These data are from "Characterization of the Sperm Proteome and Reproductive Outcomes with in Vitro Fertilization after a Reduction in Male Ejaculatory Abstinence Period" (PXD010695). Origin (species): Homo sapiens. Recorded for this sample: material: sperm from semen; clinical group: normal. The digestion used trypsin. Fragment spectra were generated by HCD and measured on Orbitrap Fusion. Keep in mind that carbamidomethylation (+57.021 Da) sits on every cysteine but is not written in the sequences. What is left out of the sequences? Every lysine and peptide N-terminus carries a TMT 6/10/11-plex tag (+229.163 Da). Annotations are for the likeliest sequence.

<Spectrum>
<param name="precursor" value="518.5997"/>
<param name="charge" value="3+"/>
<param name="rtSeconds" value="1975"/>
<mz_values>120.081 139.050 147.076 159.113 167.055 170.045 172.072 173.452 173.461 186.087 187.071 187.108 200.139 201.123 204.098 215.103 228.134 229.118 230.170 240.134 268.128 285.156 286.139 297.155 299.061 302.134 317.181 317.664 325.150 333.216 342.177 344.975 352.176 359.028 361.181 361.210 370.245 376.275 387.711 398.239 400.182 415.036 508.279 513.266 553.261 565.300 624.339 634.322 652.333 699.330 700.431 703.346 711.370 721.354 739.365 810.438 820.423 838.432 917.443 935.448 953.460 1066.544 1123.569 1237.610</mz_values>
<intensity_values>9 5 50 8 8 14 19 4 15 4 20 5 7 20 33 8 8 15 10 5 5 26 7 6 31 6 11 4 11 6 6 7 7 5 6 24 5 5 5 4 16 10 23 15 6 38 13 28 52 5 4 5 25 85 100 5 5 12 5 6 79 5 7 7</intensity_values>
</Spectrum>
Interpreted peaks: {"147.076": "y_1 +Q", "204.098": "y_2 +G", "317.181": "y_3 +L", "361.210": "b_1 +M", "508.279": "b_2 +F", "565.300": "b_3 +G", "652.333": "b_4 +S", "739.365": "b_5 +S", "838.432": "b_6 +V", "953.460": "b_7 +D", "1066.544": "b_8 +L", "1123.569": "b_9 +G", "1237.610": "b_10 +N", "186.087": "y_2-H2O", "187.071": "y_2-NH3", "699.330": "y_7-NH3", "634.322": "b_4-H2O", "721.354": "b_5-H2O", "820.423": "b_6-H2O", "935.448": "b_7-H2O", "333.216": "a_1", "624.339": "a_4", "711.370": "a_5", "810.438": "a_6", "159.113": "internal SV-CO", "172.072": "internal GN", "187.108": "internal SV", "200.139": "internal NL-CO", "201.123": "internal DL-CO", "215.103": "internal VD", "228.134": "internal NL", "229.118": "internal DL", "285.156": "internal LGN", "286.139": "internal DLG", "302.134": "internal SVD", "342.177": "internal GNLG", "398.239": "internal LGNL", "400.182": "internal DLGN", "120.081": "imm. F", "230.170": "intact tag"}
Sequence: MFGSSVDLGNLGQ, probability 99%
Monoisotopic mass: 1552.7758 Da | Precursor mass error: +0.9 ppm | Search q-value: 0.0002 | From protein: cAMP-dependent protein kinase type II-alpha regulatory subunit (PRKAR2A, P13861)